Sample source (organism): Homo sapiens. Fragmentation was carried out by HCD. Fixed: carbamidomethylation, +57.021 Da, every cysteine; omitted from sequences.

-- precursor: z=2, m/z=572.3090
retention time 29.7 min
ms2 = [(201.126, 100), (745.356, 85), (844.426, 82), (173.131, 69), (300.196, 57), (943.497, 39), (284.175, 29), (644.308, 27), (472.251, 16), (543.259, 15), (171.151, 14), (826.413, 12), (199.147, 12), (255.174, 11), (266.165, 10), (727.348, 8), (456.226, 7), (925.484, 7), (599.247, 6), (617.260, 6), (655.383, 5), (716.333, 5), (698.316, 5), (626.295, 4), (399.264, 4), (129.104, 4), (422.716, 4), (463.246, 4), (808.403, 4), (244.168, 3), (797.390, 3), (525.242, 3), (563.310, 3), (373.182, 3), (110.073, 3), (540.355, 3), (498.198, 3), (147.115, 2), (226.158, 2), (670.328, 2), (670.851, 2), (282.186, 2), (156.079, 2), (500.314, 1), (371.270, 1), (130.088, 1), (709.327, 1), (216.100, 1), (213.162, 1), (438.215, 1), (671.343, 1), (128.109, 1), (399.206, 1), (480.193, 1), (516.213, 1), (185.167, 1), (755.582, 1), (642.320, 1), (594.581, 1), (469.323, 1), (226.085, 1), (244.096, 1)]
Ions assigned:
  147.115 y1
  284.175 y2
  399.206 y3
  456.226 y4
  543.259 y5
  644.308 y6
  745.356 y7
  373.182 y7(2+)
  844.426 y8
  422.716 y8(2+)
  943.497 y9
  472.251 y9(2+)
  201.126 b2
  300.196 b3
  399.264 b4
  500.314 b5
  129.104 y1-H2O
  130.088 y1-NH3
  266.165 y2-H2O
  438.215 y4-H2O
  626.295 y6-H2O
  727.348 y7-H2O
  826.413 y8-H2O
  925.484 y9-H2O
  463.246 y9-H2O(2+)
  282.186 b3-H2O
  173.131 a2
  371.270 a4
  563.310 prec-H2O(2+)
  171.151 int VV-CO
  185.167 int LV-CO
  199.147 int VV
  213.162 int LV
  110.073 imm. H
Sequence: SLVVTTSGDHK (99%)
Modifications: none
Molecular formula: C48H82N14O18
Calculated monoisotopic mass: 1142.5932 Da
Matched intensity: 89%
Bond coverage: 9 of 10
Protein match: Angio-associated migratory cell protein (AAMP, Q13685)
Observed mass: 1142.603 Da
Order taken from the database: S1-L2